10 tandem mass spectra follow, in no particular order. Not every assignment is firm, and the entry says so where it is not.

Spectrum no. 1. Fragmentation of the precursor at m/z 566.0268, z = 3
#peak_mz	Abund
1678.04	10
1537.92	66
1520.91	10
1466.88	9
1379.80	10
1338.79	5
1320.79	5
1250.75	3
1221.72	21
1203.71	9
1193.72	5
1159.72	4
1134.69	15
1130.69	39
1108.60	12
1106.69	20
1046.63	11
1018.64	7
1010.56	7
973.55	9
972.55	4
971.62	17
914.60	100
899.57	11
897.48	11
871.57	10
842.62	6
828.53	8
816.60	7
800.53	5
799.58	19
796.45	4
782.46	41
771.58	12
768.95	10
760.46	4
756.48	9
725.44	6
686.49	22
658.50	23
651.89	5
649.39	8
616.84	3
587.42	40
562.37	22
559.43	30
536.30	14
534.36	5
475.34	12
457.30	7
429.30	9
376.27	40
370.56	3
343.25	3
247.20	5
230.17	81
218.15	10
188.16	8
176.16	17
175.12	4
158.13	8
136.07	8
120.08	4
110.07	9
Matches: unknown
Observed mass: 1695.059 Da

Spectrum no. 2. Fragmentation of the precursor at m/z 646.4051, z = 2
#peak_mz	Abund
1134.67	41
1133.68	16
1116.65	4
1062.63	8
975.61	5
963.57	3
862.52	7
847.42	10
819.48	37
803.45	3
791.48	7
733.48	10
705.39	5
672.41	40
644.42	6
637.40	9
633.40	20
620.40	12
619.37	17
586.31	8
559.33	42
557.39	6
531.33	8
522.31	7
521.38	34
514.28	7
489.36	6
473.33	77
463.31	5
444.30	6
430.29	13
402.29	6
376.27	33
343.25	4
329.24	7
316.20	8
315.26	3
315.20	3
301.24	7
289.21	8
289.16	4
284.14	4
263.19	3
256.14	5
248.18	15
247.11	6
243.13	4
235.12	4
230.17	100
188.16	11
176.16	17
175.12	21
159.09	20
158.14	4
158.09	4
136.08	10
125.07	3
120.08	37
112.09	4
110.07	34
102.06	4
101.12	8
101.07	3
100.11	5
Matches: {"[TMT6plex]-SLELFPK[TMT6plex]": 0.90}
Calculated monoisotopic mass: 1290.7953 Da | Observed mass: 1290.796 Da
Assigned peaks: 102.06 = immonium E, 120.08 = immonium F, 230.17 = whole tag, 289.21 = a1+, 376.27 = y1+, 402.29 = a2+, 430.29 = b2+, 473.33 = y2+, 531.33 = a3+, 559.33 = b3+, 637.40 = parent-H2O++, 644.42 = a4+, 672.41 = b4+, 733.48 = y4+, 791.48 = a5+, 819.48 = b5+, 862.52 = y5+, 975.61 = y6+

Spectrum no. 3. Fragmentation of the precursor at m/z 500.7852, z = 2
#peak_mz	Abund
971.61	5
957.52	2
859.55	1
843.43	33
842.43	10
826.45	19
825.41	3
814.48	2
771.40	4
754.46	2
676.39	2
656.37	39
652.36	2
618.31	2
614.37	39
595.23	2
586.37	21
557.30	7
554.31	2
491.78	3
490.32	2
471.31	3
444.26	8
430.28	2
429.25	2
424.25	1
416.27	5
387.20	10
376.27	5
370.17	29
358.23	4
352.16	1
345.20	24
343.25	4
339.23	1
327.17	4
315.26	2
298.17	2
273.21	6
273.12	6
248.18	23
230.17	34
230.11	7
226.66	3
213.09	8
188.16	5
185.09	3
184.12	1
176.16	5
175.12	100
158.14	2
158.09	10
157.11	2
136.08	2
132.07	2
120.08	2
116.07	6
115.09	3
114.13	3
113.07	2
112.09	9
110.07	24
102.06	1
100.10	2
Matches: no confident match
Observed mass: 999.556 Da

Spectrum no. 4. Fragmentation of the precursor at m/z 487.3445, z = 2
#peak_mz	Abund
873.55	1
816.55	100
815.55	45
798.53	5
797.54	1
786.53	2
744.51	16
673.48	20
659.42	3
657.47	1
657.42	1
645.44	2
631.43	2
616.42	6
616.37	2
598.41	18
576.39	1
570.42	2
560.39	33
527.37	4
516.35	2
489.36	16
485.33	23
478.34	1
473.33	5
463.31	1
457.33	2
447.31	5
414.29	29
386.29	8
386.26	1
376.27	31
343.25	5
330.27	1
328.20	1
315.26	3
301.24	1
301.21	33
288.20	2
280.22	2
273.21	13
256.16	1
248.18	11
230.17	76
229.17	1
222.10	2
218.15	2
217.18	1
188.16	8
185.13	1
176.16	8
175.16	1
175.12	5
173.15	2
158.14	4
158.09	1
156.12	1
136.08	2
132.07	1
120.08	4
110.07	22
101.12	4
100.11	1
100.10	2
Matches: none found
Observed mass: 972.674 Da

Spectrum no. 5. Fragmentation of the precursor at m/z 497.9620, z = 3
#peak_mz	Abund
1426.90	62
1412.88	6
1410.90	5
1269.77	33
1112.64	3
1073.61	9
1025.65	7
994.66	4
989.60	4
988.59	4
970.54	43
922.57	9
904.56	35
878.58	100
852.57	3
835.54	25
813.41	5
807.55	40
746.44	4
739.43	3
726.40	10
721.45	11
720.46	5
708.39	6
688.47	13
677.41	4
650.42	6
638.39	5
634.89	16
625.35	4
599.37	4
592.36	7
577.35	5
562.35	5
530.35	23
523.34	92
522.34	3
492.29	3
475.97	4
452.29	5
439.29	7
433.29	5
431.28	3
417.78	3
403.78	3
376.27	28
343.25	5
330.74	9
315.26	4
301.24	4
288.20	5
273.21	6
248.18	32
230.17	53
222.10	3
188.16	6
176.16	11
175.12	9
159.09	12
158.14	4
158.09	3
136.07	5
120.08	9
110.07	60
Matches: {"[TMT6plex]-FTFTHVPGK[TMT6plex]": 0.65}
Observed mass: 1490.864 Da
Assigned peaks: 110.07 = immonium H, 120.08 = immonium F, 230.17 = whole tag, 376.27 = y1+, 433.29 = y2+, 530.35 = y3+, 625.35 = b3+, 708.39 = b4-H2O+, 726.40 = b4+, 746.44 = parent++

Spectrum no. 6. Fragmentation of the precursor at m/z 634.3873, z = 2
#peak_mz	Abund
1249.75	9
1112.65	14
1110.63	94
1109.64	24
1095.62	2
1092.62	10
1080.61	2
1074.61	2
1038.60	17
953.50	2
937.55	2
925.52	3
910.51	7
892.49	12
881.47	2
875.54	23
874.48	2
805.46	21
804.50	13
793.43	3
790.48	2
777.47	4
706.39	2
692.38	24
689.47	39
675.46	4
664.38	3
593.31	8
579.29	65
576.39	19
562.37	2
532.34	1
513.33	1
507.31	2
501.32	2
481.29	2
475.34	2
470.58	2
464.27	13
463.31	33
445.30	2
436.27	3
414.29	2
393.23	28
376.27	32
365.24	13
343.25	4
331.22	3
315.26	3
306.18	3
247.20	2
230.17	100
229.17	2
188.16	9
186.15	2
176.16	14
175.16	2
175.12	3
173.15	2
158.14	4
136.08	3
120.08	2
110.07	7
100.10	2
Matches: {"[TMT6plex]-YADLLSK[TMT6plex]": 0.95}
Calculated monoisotopic mass: 1266.7589 Da | Observed mass: 1266.760 Da
Assigned peaks: 136.08 = immonium Y, 230.17 = whole tag, 365.24 = a1+, 376.27 = y1+, 393.23 = b1+, 436.27 = a2+, 445.30 = y2-H2O+, 463.31 = y2+, 464.27 = b2+, 576.39 = y3+, 579.29 = b3+, 664.38 = a4+, 689.47 = y4+, 692.38 = b4+, 777.47 = a5+, 804.50 = y5+, 805.46 = b5+, 874.48 = b6-H2O+, 875.54 = y6+, 892.49 = b6+

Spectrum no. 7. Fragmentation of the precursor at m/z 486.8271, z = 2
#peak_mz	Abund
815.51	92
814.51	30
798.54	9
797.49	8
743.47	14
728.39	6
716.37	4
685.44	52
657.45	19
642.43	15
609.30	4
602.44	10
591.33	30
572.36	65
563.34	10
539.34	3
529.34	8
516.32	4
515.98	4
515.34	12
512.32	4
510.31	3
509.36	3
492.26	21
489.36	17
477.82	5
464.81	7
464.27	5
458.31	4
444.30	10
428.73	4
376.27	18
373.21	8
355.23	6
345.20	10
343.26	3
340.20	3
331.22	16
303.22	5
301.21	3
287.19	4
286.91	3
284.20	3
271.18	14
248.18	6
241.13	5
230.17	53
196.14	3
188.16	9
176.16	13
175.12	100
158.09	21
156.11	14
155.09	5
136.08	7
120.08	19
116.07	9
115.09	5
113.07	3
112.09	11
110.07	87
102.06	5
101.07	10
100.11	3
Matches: {"[TMT6plex]-TLAGLLR": 0.85}
Calculated monoisotopic mass: 971.6331 Da | Observed mass: 971.640 Da
Assigned peaks: 112.09 = immonium R-NH3, 158.09 = y1-NH3+, 175.12 = y1+, 230.17 = whole tag, 271.18 = y2-NH3+, 284.20 = internal-GLL, 303.22 = a1+, 331.22 = b1+, 355.23 = internal-LAGL, 444.30 = b2+, 458.31 = y4+, 477.82 = parent-H2O++, 512.32 = y5-NH3+, 515.34 = b3+, 529.34 = y5+, 572.36 = b4+, 642.43 = y6+, 657.45 = a5+, 685.44 = b5+

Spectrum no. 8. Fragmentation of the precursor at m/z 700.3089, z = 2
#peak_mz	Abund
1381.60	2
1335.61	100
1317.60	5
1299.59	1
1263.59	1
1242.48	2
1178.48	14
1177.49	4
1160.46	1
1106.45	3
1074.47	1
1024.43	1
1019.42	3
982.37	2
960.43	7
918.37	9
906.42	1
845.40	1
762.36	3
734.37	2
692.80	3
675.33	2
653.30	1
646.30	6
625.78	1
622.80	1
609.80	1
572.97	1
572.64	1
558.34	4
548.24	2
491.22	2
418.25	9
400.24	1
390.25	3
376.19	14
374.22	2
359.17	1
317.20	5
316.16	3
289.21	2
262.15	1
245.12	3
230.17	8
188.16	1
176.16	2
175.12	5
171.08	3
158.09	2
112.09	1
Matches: {"[TMT6plex]-STPC[Carbamidomethyl]SM[Oxidation]DNSR": 0.99}
Calculated monoisotopic mass: 1398.6071 Da | Observed mass: 1398.603 Da
Assigned peaks: 112.09 = immonium R-NH3, 158.09 = y1-NH3+, 175.12 = y1+, 230.17 = whole tag, 245.12 = y2-NH3+, 262.15 = y2+, 289.21 = a1+, 317.20 = b1+, 359.17 = y3-NH3+, 376.19 = y3+, 390.25 = a2+, 400.24 = b2-H2O+, 418.25 = b2+, 491.22 = y4+, 675.33 = b4+, 734.37 = a5+, 762.36 = b5+, 845.40 = b6-CH4SO+, 918.37 = y8-CH4SO+, 960.43 = b7-CH4SO+, 982.37 = y8+, 1019.42 = y9-CH4SO+, 1024.43 = b7+, 1074.47 = b8-CH4SO+

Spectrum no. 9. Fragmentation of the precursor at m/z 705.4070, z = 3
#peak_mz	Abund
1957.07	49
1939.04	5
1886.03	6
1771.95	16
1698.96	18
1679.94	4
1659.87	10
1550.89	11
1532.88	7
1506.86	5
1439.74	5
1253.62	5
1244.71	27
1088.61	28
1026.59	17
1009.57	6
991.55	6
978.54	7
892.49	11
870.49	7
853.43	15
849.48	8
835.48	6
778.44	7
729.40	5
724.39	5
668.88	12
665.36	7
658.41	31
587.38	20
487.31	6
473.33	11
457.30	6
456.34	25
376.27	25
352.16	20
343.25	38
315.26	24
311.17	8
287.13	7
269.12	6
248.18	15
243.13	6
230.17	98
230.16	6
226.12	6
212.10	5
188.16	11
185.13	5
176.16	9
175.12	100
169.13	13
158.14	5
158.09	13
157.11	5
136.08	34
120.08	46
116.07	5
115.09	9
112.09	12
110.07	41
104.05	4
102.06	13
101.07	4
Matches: {"[TMT6plex]-LIMAPDRPVNITFIER": 0.99}
Calculated monoisotopic mass: 2113.1921 Da | Observed mass: 2113.199 Da
Assigned peaks: 102.06 = immonium E, 104.05 = immonium M, 112.09 = immonium R-NH3, 120.08 = immonium F, 157.11 = y1-H2O+, 158.09 = y1-NH3+, 175.12 = y1+, 230.17 = whole tag, 243.13 = internal-IE, 287.13 = y2-NH3+, 311.17 = internal-PVN, 315.26 = a1+, 343.25 = b1+, 456.34 = b2+, 587.38 = b3+, 658.41 = b4+, 665.36 = y5+, 668.88 = b10++, 778.44 = y6+, 849.48 = b13++, 870.49 = b6+, 892.49 = y7+, 991.55 = y8+, 1009.57 = b7-NH3+, 1026.59 = b7+, 1088.61 = y9+, 1244.71 = y10+, 1532.88 = b12-H2O+, 1550.89 = b12+, 1679.94 = b13-H2O+, 1771.95 = y15+

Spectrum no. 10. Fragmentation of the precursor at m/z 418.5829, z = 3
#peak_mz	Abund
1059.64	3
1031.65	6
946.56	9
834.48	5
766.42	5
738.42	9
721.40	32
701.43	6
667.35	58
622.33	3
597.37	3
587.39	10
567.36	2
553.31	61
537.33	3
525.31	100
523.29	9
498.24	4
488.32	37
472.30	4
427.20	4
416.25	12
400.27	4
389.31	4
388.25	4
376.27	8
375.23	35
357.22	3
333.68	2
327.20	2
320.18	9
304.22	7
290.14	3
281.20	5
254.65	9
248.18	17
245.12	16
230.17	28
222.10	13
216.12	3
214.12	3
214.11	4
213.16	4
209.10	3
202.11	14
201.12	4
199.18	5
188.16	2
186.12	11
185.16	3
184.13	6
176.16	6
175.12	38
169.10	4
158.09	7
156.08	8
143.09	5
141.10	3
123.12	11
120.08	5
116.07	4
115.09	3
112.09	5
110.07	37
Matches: {"[TMT6plex]-WHNVLISR": 0.90}
Calculated monoisotopic mass: 1252.7243 Da | Observed mass: 1252.727 Da
Assigned peaks: 110.07 = immonium H, 112.09 = immonium R-NH3, 158.09 = y1-NH3+, 175.12 = y1+, 185.16 = internal-VL-CO, 186.12 = internal-NV-CO, 201.12 = internal-IS, 213.16 = internal-VL, 214.12 = internal-NV, 230.17 = whole tag, 245.12 = y2-NH3+, 327.20 = internal-NVL, 357.22 = y3-H2O+, 375.23 = y3+, 388.25 = a1+, 416.25 = b1+, 488.32 = y4+, 525.31 = a2+, 553.31 = b2+, 587.39 = y5+, 667.35 = b3+, 701.43 = y6+, 738.42 = a4+, 766.42 = b4+

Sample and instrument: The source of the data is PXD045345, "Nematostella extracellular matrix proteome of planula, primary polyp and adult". In terms of species, the sample is from Nematostella vectensis. The protease here was trypsin. The data come from Q Exactive.